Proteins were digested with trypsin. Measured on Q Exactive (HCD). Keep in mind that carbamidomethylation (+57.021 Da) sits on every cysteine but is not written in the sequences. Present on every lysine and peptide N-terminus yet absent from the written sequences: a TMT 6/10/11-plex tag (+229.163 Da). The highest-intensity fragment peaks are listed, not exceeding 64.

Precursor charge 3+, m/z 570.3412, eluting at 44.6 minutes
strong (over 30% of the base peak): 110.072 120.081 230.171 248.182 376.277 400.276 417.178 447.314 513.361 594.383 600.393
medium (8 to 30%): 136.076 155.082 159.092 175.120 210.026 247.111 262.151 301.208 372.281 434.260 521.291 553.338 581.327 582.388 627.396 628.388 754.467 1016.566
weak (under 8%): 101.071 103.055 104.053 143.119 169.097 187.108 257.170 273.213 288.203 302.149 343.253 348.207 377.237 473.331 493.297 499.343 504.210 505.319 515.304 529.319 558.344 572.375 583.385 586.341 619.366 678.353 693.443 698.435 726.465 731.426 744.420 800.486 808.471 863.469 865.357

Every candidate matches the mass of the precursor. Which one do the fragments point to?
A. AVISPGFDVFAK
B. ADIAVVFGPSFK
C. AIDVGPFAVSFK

Select A (AVISPGFDVFAK). Matching the b and y ions to the spectrum gives 10 for A, 3 for B and 4 for C.

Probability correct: 0.99
What each peak is:
  120.081 imm. F
  155.082 PG internal
  230.171 tag ion
  273.213 a1+
  301.208 b1+
  302.149 PGF internal
  372.281 a2+
  376.277 y1+
  400.276 b2+
  417.178 PGFD internal
  447.314 y2+
  513.361 b3+
  582.388 b4-H2O+
  594.383 y3+
  600.393 b4+
  754.467 b6+
  808.471 y5+
  1016.566 b8+